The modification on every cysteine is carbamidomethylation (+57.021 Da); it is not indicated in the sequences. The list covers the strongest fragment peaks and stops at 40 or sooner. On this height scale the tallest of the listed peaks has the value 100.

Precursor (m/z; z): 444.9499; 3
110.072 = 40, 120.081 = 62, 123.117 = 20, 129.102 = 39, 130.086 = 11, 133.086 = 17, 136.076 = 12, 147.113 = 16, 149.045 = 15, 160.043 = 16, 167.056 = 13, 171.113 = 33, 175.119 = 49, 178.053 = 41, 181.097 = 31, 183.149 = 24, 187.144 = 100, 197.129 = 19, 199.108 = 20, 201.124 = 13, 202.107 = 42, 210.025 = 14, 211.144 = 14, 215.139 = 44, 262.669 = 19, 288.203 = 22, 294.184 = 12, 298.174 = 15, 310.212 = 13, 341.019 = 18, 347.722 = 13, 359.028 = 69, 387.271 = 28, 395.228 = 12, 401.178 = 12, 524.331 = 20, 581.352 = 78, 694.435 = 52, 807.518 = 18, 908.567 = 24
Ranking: {"LPTLTLLGHVIR": "99%"}
Chemical formula: C62H109N17O15 | Precursor mass error: -0.8 ppm | Explained intensity: 37% | Bonds covered: 9 of 11 | Neutral mass: 1331.828 Da
Fragment assignments: 110.072 (imm H); 175.119 (y1); 183.149 (a2); 211.144 (b2); 262.669 (y4^2+); 288.203 (y2); 294.184 (b3-H2O); 347.722 (y6^2+); 387.271 (y3); 524.331 (y4); 581.352 (y5); 694.435 (y6); 807.518 (y7); 908.567 (y8)

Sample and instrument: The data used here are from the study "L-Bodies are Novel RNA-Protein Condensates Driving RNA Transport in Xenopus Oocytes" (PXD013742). The sample analysed here came from Xenopus laevis. The proteins had been digested by trypsin. Measurements were performed with Q Exactive as the instrument.